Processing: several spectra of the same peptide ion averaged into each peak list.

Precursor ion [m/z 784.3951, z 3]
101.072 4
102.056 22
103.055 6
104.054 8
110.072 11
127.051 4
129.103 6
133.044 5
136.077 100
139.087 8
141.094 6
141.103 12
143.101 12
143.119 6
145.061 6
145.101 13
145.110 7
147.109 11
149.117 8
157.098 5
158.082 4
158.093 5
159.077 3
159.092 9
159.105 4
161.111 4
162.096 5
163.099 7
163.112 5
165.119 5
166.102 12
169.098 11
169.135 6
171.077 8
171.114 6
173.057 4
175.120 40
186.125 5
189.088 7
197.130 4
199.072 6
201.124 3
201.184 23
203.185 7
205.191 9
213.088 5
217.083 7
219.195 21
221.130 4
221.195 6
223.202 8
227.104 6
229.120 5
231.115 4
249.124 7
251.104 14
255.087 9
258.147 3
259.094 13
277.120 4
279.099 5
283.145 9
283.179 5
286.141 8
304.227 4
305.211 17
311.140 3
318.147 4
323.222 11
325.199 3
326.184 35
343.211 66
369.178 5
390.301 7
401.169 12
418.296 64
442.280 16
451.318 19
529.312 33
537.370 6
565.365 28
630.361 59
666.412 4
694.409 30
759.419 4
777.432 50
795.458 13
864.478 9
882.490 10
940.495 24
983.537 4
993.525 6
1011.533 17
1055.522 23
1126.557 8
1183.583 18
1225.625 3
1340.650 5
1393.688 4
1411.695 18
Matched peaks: y1 +R at 175.120; y3 +PA at 343.211; y4 +V at 442.280; y5 +S at 529.312; y6 +T at 630.361; y7 +F at 777.432; y8 +Y at 940.495; y9 +D at 1055.522; y11 +GL at 1225.625; y12 +N(+0.98) at 1340.650; b1 +(+304.21)-L at 418.296; b2 +F at 565.365; b3 +E at 694.409; b4 +T at 795.458; b5 +S at 882.490; b6 +E at 1011.533; b7 +N(+0.98) at 1126.557; b8 +G at 1183.583; b10 +LD at 1411.695; y1-NH3 at 158.093; y3-H2O at 325.199; y3-NH3 at 326.184; y7-H2O at 759.419; b5-H2O at 864.478; b6-H2O at 993.525; b10-H2O at 1393.688; a1 at 390.301; a2 at 537.370; a3 at 666.412; a6 at 983.537; internal PA-CO at 141.103; internal GL-CO at 143.119; internal N(+0.98)G-CO at 145.061; internal PA at 169.098; internal VP-CO at 169.135; internal TS-H2O at 171.077; internal GL at 171.114; internal N(+0.98)G at 173.057; internal TS at 189.088; internal VP at 197.130; internal SE-H2O at 199.072; internal LD-CO at 201.124; internal SE at 217.083; internal FT-CO at 221.130; internal LD at 229.120; internal FT-H2O at 231.115; internal FT at 249.124; internal DY-CO at 251.104; internal FE at 277.120; internal DY at 279.099; internal YF-CO at 283.145; internal N(+0.98)GL at 286.141; internal YF at 311.140; internal N(+0.98)GLD at 401.169; imm. E at 102.056; imm. Y at 136.077; cleaved tag at 305.211
Ranked matches:
  (+304.21)-LFETSEN(+0.98)GLDYFTSVPAR - 0.99
Mods: an iTRAQ 8-plex tag on the N-terminus and deamidation on N7; Chemical formula: C99[13C]7H159N24[15N]O35; Calculated mass: 2350.1636 Da; Bonds covered: 16 of 17; Protein: NADH-quinone oxidoreductase subunit G (nuoG, P33602); Species: Escherichia coli; Residues the ladder does not order: P16-A17

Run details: Species sampled: Escherichia coli. The data were collected using HCD fragmentation.